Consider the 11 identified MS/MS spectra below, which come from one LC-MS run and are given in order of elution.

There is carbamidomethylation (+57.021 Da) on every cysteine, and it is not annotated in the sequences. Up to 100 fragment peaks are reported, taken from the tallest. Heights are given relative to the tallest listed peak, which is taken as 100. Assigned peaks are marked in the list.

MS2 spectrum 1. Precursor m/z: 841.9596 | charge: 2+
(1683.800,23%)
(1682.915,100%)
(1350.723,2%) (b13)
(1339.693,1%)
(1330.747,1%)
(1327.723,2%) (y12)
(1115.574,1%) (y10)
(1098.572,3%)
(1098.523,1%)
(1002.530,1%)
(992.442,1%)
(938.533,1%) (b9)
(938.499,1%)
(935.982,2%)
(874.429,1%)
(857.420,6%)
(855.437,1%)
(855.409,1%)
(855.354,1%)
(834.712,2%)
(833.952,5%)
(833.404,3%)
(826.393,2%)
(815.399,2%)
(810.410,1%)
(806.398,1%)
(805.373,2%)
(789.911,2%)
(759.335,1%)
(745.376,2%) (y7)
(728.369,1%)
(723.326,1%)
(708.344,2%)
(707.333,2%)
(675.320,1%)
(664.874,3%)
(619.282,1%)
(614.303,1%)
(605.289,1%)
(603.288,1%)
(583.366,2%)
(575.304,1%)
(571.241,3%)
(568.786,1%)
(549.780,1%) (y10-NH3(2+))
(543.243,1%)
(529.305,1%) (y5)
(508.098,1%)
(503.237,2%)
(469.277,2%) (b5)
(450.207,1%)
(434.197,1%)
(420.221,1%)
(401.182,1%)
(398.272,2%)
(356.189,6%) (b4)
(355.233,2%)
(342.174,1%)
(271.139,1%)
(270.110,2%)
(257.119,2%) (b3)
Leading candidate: NAAVIVNKQSEPVGTR - 0.90

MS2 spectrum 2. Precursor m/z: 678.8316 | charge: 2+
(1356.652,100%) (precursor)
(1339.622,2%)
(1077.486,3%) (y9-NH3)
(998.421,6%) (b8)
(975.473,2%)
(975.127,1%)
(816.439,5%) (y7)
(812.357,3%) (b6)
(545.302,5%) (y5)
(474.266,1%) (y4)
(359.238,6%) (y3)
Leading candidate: VYYDRDADLAR - 0.90

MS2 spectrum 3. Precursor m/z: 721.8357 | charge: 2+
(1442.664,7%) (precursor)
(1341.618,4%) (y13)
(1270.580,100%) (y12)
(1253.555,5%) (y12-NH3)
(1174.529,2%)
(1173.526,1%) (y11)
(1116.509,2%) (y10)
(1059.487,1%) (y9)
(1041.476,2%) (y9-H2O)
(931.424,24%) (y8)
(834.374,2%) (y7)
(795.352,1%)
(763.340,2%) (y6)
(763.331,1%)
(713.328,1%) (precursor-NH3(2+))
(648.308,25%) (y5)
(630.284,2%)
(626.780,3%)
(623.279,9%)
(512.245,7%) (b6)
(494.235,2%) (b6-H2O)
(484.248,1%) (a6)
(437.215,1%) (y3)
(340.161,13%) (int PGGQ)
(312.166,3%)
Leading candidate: TAPGGQPADPNFDR - 0.99

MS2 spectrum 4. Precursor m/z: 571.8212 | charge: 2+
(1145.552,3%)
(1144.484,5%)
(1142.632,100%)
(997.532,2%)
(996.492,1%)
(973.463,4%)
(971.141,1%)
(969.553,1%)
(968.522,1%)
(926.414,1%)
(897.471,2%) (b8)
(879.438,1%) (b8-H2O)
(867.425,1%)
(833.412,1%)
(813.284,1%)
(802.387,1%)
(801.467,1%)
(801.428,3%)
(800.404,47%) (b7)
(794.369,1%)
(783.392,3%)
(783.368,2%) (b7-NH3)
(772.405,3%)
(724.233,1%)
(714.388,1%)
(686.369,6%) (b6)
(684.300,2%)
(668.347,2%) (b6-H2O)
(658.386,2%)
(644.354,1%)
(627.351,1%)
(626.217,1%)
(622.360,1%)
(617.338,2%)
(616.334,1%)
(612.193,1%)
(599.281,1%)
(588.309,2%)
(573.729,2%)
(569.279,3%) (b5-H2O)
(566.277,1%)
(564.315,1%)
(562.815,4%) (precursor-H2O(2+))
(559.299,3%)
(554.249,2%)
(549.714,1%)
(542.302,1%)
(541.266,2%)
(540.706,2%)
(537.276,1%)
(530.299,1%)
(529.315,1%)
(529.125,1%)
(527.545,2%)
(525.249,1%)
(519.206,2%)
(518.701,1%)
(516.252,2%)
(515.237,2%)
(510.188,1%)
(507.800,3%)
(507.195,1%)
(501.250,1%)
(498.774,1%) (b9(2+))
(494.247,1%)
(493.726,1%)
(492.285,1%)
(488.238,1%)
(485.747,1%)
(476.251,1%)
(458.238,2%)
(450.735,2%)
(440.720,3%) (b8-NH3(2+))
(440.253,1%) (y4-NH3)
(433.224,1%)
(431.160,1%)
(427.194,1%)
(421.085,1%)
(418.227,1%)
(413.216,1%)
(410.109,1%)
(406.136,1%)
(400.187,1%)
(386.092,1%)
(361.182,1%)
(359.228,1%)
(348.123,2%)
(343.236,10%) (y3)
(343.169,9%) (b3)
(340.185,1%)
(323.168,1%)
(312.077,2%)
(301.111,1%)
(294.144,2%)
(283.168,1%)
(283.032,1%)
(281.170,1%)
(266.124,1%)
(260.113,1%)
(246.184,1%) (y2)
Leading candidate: EGRPFVNPVK - 0.95

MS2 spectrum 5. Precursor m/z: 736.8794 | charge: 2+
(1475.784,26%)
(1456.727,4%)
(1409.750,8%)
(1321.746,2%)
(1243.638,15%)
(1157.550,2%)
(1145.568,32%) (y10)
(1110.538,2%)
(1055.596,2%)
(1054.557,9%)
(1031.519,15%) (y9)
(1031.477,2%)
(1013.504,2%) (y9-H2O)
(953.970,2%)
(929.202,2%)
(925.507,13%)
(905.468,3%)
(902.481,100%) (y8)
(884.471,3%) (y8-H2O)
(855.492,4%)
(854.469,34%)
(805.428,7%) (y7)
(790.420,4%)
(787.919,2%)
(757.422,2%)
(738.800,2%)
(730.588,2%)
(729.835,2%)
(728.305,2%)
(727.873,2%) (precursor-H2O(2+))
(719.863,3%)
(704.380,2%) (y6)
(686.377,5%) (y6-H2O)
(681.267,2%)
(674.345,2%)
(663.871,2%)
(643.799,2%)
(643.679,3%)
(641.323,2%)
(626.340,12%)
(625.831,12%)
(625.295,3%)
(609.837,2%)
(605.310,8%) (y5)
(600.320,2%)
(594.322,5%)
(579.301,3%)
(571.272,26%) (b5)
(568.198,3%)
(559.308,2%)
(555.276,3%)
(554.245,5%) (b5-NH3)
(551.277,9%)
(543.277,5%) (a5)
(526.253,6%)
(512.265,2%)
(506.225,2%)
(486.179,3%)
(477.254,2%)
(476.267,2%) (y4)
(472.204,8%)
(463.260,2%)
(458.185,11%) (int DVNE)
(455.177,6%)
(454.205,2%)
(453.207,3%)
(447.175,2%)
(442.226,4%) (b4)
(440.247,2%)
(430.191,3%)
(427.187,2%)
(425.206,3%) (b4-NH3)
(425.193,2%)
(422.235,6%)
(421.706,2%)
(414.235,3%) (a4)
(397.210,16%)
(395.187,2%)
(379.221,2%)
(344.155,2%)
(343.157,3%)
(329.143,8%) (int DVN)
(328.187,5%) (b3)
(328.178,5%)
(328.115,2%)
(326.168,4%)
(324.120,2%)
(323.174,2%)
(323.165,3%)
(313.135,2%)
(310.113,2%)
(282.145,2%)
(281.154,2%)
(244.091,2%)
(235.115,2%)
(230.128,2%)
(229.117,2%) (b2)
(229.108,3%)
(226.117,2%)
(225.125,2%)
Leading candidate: IDVNEPTVEDTIK - 0.99

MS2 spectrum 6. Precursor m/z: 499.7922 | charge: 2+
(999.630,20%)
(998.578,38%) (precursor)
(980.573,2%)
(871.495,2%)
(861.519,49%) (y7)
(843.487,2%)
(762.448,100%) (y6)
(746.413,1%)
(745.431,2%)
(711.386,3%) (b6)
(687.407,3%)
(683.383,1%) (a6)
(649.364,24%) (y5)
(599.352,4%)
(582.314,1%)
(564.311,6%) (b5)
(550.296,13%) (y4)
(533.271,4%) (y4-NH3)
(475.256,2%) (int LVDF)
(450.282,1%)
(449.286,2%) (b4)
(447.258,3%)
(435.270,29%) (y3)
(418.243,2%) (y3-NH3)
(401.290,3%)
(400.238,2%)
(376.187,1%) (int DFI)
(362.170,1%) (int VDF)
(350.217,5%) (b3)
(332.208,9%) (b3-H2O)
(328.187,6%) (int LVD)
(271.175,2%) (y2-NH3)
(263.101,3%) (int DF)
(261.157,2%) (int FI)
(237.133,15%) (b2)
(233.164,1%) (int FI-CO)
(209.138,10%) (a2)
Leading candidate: HVLVDFIR - 0.99

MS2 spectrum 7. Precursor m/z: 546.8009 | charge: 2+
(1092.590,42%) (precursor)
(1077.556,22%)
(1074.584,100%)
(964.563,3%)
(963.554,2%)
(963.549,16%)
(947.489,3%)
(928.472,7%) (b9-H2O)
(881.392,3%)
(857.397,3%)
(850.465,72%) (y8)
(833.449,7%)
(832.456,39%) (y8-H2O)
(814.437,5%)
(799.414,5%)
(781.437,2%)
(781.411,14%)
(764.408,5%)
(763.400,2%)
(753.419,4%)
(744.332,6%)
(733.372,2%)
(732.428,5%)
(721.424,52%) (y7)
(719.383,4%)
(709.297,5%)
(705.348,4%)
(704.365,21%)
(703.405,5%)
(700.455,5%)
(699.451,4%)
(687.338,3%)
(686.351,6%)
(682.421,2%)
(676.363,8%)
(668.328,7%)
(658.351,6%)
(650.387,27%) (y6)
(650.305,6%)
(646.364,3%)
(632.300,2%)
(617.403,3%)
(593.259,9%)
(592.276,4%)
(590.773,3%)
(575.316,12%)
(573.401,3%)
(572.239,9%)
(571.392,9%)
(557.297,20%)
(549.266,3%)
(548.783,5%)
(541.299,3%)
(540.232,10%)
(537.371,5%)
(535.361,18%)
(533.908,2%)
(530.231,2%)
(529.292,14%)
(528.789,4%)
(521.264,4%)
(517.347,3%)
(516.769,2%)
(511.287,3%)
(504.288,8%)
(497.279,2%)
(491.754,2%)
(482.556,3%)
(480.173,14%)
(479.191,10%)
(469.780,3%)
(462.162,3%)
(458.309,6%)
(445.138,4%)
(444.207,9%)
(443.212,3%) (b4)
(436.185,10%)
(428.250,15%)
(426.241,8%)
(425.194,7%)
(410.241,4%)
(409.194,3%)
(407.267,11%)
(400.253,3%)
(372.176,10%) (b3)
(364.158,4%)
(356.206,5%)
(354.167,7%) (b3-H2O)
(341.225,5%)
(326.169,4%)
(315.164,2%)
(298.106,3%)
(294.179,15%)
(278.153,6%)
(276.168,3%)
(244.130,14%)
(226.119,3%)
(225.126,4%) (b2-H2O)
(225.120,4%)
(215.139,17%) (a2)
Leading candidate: IEEAAVVYAK - 0.90
Probable co-eluting peptide: ATHGYVDHVEAATHQLLIGR (4+, m/z 547.79): y4 458.309, b5 530.231, y5 571.392, y6 699.451, b7 744.332, b8 881.392

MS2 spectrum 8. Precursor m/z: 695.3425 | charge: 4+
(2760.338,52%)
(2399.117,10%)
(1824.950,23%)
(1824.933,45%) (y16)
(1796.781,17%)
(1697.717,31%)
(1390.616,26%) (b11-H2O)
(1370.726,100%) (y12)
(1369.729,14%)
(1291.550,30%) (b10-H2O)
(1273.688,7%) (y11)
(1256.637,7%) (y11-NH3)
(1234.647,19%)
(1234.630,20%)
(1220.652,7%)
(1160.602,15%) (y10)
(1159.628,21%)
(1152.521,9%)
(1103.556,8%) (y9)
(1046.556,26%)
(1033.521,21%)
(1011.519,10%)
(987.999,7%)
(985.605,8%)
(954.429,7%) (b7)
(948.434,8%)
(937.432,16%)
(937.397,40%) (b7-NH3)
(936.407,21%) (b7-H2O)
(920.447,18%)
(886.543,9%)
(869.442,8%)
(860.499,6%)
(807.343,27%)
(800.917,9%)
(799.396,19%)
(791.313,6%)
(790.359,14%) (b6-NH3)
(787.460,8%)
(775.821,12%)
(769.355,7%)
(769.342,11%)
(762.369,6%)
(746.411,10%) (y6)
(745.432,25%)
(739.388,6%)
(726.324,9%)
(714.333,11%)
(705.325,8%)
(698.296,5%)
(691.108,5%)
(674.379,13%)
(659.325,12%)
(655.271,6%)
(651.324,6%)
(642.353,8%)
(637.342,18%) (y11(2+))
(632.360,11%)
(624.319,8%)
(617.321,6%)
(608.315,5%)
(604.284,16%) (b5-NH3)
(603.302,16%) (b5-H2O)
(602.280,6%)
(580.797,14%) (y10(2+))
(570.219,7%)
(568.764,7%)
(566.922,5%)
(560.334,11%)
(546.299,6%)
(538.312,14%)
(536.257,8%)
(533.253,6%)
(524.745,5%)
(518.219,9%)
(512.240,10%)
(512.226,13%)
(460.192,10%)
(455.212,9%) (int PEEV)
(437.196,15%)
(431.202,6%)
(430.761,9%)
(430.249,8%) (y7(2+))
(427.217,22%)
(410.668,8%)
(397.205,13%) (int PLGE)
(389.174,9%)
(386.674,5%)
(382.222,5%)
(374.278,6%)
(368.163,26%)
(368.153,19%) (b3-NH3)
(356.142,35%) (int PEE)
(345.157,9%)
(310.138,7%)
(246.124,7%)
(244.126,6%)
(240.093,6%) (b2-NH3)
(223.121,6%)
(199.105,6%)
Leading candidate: QQQVHWM(+15.99)PEEVPLGEDLKDWAVK - 0.90
Probable co-eluting peptide: HRPDYTPHVDCGDFVVVINADKVK (4+, m/z 696.10): y3 374.278, y6 674.379, y7 787.460, y9 985.605, b14 1697.717, b15 1796.781

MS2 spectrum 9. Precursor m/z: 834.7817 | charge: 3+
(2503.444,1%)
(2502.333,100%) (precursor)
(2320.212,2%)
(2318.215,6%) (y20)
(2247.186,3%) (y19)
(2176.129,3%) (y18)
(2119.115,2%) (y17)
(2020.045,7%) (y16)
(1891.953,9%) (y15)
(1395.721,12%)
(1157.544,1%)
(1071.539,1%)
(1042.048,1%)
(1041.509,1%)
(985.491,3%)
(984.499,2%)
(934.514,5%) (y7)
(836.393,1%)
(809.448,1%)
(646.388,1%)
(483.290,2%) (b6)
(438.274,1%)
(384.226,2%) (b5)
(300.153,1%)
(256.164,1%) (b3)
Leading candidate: ALAAGVKPENIFIEDVREEFVR - 0.90

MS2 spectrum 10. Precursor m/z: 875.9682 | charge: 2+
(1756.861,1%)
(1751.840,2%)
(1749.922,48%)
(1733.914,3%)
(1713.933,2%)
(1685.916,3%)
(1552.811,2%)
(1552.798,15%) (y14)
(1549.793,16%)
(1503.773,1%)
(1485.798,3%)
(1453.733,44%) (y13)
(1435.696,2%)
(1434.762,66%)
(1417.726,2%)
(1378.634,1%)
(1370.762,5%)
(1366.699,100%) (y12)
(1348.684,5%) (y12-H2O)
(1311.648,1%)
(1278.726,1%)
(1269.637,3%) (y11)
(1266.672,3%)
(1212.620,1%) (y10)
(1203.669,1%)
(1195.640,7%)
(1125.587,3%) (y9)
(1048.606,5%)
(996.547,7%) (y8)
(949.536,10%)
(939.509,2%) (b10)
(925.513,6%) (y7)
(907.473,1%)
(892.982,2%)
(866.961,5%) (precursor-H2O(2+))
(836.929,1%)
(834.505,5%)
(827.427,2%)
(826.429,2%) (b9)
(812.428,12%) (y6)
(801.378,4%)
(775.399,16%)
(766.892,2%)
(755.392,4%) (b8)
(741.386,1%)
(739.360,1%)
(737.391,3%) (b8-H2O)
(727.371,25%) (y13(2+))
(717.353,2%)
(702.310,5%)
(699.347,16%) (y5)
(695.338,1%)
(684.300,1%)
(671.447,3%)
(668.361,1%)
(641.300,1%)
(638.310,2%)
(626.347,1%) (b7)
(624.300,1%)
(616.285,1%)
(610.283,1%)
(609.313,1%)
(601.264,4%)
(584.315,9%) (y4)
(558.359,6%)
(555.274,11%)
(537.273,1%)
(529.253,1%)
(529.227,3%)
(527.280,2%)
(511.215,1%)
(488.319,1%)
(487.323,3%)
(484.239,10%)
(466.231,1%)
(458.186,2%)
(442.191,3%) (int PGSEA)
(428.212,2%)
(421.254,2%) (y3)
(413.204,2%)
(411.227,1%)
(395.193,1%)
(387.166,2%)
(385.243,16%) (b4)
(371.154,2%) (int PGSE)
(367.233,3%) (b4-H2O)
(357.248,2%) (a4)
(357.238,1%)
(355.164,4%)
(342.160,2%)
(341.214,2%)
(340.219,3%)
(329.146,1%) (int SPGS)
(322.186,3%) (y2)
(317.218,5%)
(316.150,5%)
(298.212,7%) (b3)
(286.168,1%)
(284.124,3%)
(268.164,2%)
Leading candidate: VVVSPGSEALIDYVFR - 0.99
Probable co-eluting peptide: SLDPAAM(+15.99)VDYLAGLVAK (2+, m/z 875.46): b3 316.150, y3 317.218, b4 413.204, b5 484.239, y5 487.323, b6 555.274, y6 558.359, y7 671.447, b7 702.310, b8 801.378, y8 834.505, y9 949.536, y10 1048.606, y11 1195.640, y12 1266.672, y14 1434.762, y15 1549.793

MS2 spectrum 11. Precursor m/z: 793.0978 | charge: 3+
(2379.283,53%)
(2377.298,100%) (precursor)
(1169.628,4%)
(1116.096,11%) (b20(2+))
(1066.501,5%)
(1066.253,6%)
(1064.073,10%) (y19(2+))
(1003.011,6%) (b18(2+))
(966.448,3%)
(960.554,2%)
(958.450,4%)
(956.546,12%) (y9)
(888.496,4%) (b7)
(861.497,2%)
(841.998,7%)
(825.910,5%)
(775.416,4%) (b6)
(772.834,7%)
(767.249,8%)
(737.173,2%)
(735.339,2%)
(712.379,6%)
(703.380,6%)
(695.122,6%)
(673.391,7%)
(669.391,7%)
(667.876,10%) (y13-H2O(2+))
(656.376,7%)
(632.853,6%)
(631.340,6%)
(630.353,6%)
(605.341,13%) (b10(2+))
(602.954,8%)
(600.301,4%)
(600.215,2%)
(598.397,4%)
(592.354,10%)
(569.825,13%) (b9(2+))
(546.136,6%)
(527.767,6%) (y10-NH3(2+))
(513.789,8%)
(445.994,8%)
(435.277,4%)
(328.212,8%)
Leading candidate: HILFTYLHLAPDPAQTEGLLK - 0.90

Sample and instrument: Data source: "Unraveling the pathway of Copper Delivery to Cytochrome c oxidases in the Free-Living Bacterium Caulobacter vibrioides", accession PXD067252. organism=Caulobacter vibrioides NA1000. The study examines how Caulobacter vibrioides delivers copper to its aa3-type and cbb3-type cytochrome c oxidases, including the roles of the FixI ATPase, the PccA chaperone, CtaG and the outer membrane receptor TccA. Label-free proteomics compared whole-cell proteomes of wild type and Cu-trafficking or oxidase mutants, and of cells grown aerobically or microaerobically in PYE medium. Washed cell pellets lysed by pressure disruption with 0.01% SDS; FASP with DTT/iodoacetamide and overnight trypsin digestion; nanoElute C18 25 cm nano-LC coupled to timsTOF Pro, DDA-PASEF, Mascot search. The sample: strain: NA1000; material: whole cells. Digestion protease: trypsin. The instrument used was timsTOF Pro.